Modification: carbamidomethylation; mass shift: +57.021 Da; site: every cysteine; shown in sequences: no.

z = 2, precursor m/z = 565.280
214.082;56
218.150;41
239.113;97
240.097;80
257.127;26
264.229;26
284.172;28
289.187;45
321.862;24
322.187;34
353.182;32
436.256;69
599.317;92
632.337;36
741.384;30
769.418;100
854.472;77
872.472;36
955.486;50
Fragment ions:
- 218.150: y2 +AK
- 289.187: y3 +A
- 436.256: y4 +F
- 599.317: y5 +Y
- 769.418: y7 +GI
- 955.486: y9 +GE
- 214.082: b3-H2O
Top candidate: SSGEGIYFAAK, 99%
Modified residues: none | Monoisotopic mass: 1128.5451 Da | Share of listed intensity explained: 46% | Cleavages seen: 6 of 10 | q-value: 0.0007 | Neutral mass: 1128.545 Da | Residues whose order the peaks leave open: G3-E4, G5-I6, A10-K11

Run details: Organisms in this study: Synechococcus sp. and Picosynechococcus sp. PCC 7002. APEX2 proximity labelling was used to map the thylakoid lumen proteome of the cyanobacterium Synechococcus sp. PCC 7002. Biotinylated proteins from cells expressing lumen-targeted PsbU-APEX2 were compared with those from cells expressing cytoplasmic GFP-APEX2 (two independent samples each) by label-free proteomics. Sample details: strain: PCC 7002; material: cells; medium: A+ medium, 37 °C, continuous light; treatment: biotin-phenol 2.5 mM 30 min then H2O2 10 mM 1 min (APEX2 labelling); extract: streptavidin enrichment of biotinylated proteins, on-bead trypsin digest. Digestion was done with trypsin. The instrument used was Q Exactive HF-X. Fragment peaks have been charge-reduced to 1+ wherever their charge could be determined.